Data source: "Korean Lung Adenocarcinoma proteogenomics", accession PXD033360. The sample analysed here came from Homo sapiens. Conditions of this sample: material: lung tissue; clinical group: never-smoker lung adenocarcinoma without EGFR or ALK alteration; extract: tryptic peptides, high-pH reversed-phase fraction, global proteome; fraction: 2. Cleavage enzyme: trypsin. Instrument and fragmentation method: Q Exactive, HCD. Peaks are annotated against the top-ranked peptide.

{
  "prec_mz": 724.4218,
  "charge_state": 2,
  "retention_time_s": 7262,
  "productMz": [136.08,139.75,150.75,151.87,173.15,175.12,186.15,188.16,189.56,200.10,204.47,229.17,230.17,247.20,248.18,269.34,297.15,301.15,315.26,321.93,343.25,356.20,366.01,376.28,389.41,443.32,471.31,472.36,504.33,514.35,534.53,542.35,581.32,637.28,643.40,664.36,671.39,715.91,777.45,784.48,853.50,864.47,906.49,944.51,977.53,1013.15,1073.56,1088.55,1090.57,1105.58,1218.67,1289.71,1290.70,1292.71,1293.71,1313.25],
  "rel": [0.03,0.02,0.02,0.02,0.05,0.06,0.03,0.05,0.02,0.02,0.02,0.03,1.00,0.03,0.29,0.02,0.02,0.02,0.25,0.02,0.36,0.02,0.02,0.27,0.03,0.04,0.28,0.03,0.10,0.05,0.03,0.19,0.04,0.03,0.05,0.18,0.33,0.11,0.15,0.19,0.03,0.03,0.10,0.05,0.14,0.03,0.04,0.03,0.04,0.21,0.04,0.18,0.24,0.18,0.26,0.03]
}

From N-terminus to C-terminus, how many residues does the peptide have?
8 residues.

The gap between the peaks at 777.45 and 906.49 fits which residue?
The gap equals 129.04 and corresponds to glutamate (E), which has a residue mass of 129.04.

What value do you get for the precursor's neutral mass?
Applying (m/z − 1.00728) × 2 yields 1446.829 Da.

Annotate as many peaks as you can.
y1+ at 376.28 | y2+ at 504.33 | y3+ at 664.36 | y4+ at 777.45 | y5+ at 906.49 | y6+ at 977.53 | y7+ at 1105.58 | b1+ at 343.25 | b2+ at 471.31 | b3+ at 542.35 | b4+ at 671.39 | b5+ at 784.48 | b6+ at 944.51 | y7-NH3+ at 1088.55 | a1+ at 315.26 | a2+ at 443.32 | a3+ at 514.35 | a4+ at 643.40 | p-NH3++ at 715.91 | int(QA) at 200.10 | intact tag at 230.17

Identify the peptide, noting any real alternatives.
(+229.16)-LQAELC(+57.02)QK(+229.16) (99%)

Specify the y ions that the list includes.
y1, y2, y3, y4, y5, y6 and y7.

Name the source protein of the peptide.
Solute carrier organic anion transporter family member 2A1 (SLCO2A1, Q92959), residues 138 to 145.

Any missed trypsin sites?
Count: 0.